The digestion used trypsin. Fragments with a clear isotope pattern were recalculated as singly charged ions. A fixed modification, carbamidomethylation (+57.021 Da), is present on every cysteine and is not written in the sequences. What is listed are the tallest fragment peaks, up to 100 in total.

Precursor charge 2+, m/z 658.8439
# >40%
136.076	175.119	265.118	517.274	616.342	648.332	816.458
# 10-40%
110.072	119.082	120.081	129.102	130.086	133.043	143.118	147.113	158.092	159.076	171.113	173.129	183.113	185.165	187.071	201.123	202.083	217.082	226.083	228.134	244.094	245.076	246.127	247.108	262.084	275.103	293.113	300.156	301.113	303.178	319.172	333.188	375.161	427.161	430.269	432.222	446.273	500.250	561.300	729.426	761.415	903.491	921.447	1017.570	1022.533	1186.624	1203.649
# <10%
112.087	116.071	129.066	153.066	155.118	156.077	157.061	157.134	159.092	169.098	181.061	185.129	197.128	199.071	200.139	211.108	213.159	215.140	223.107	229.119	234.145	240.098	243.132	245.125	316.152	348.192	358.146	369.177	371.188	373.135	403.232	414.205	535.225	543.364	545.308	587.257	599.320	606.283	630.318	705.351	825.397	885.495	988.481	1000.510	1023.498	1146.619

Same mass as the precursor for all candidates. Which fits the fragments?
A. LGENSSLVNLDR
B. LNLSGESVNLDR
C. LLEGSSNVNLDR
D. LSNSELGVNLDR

A, peptide LGENSSLVNLDR.

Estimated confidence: 99%
Annotated peaks: 112.087 [imm R-NH3], 143.118 [a2], 158.092 [y1-NH3], 171.113 [b2], 175.119 [y1], 300.156 [b3], 301.113 [int(GEN)], 403.232 [y3], 500.250 [y4-NH3], 517.274 [y4], 599.320 [y5-NH3], 616.342 [y5], 729.426 [y6], 816.458 [y7], 903.491 [y8], 1000.510 [y9-NH3]